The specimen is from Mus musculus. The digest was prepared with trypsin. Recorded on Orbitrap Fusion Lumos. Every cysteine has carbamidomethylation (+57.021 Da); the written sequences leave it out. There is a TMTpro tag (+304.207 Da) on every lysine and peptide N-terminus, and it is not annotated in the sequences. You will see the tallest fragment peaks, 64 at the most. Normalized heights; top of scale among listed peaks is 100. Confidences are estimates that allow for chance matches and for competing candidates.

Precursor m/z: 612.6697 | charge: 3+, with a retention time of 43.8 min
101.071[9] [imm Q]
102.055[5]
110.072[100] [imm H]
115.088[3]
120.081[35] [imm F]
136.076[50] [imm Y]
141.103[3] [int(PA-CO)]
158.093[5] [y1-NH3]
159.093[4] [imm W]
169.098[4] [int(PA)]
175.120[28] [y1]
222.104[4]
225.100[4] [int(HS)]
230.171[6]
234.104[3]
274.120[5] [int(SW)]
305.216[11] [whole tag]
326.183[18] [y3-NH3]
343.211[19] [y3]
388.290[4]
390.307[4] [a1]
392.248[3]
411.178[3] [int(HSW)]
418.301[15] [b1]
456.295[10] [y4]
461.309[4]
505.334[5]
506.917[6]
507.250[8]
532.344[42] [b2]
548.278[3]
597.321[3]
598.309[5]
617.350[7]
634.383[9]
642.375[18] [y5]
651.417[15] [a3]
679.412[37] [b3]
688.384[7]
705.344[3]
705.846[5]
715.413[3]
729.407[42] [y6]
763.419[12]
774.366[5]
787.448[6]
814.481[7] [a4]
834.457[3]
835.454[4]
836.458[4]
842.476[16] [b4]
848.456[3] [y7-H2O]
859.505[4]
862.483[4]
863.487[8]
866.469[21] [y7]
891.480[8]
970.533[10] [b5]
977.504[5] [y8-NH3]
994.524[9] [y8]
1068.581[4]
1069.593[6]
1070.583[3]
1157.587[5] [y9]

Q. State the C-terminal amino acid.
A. Arginine, written R.

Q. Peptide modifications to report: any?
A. No, none.

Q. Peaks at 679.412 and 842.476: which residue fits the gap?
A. The step is 163.064; tyrosine (Y) has residue mass 163.063 and matches it.

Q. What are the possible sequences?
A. LNFYQHSWLPAR [0.99]
Probable second peptide in the scan: TELDAHFENLLAR/3 at m/z 611.67, with 715.41 y6, 763.42 b4, 834.46 b5, 862.48 y7, 1070.58 y9